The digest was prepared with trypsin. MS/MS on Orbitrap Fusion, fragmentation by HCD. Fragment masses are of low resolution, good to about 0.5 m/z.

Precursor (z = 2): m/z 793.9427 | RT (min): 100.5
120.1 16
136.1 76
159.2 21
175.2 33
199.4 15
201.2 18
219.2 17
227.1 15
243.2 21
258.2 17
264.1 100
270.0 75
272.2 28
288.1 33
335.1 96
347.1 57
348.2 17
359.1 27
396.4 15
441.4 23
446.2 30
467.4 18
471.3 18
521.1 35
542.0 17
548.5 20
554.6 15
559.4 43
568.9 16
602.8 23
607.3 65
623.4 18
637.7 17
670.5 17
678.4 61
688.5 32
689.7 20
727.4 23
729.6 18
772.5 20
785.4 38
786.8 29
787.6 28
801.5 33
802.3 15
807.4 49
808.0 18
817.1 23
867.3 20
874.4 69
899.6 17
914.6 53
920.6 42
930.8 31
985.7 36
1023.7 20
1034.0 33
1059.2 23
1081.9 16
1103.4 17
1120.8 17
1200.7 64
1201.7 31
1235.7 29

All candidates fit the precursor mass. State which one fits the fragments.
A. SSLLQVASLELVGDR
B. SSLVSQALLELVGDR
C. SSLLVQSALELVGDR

B, peptide SSLVSQALLELVGDR. Matches (b and y ions) = 9 for A, 12 for B and 9 for C.

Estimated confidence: 0.99
Fragment matches: 175.2 (y(1)), 347.1 (y(3)), 446.2 (y(4)), 559.4 (y(5)), 688.5 (y(6)), 801.5 (y(7)), 914.6 (y(8)), 985.7 (y(9)), 1200.7 (y(11)), 288.1 (b(3)), 899.6 (b(9)), 272.2 (y(2)-H2O), 548.5 (y(10)-H2O 2+), 802.3 (y(7) isotope), 1201.7 (y(11) isotope)